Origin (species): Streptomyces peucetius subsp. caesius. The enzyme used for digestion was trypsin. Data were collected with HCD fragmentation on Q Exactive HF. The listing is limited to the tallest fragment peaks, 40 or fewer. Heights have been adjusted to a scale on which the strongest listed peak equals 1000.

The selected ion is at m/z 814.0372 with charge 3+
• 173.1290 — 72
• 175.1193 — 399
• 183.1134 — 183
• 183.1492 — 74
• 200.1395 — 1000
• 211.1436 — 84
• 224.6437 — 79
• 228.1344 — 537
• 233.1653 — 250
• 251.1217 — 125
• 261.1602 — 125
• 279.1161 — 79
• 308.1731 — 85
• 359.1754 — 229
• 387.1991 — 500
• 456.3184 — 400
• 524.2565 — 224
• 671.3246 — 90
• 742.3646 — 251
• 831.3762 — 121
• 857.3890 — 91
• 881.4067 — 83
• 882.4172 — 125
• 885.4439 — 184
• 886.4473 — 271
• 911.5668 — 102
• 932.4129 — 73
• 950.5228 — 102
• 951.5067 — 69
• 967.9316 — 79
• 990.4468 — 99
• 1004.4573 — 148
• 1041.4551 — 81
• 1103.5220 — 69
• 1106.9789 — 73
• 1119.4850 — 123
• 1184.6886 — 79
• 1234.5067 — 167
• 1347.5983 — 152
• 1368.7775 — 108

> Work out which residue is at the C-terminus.
Arginine (R)

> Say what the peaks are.
175.1193 y1, 200.1395 a2, 228.1344 b2, 251.1217 int(MF-28), 279.1161 int(MF), 359.1754 b3, 387.1991 y3, 524.2565 y4, 671.3246 y5, 742.3646 y6, 831.3762 y14^2+, 857.3890 y7, 932.4129 y16^2+, 967.9316 y17^2+, 1004.4573 y8, 1041.4551 y18^2+, 1106.9789 y19^2+, 1119.4850 y9, 1234.5067 y10, 1347.5983 y11

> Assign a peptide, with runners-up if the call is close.
NIMFASN[+0.9840]GEKLDDFDAFHPDR
ID confidence: 98%

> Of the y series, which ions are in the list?
y1, y3, y4, y5, y6, y7, y8, y9, y10, y11, y14, y16, y17, y18 and y19.

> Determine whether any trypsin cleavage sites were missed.
1, namely after K10.